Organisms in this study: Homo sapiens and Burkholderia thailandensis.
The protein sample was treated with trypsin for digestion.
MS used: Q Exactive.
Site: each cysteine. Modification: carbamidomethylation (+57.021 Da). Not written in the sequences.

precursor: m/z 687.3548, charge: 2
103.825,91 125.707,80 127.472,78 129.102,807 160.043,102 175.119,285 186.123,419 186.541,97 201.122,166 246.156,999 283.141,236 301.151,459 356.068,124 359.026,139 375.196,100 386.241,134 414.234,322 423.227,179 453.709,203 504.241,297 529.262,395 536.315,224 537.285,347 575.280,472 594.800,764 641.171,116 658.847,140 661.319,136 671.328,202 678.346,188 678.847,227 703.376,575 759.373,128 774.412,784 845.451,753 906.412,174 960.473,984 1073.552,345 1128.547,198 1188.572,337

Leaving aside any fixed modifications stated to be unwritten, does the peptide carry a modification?
None.

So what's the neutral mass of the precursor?
By the relation M = (m/z − 1.00728) × 2, M is 1372.695 Da.

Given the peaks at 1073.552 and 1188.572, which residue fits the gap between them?
The gap is 115.020, which matches aspartate (D), residue mass 115.027.

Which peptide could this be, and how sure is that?
GKDLDAAKAEEAR, 0.99

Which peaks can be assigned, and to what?
175.12: y1
186.12: b2
246.16: y2
283.14: b3-H2O
301.15: b3
375.20: y3
386.24: a4
414.23: b4
423.23: y8++
504.24: y4
529.26: b5
537.29: y10++
575.28: y5
594.80: y11++
658.85: y12++
671.33: b7
678.35: parent-H2O++
678.85: parent-NH3++
703.38: y6
774.41: y7
845.45: y8
960.47: y9
1073.55: y10
1128.55: b11
1188.57: y11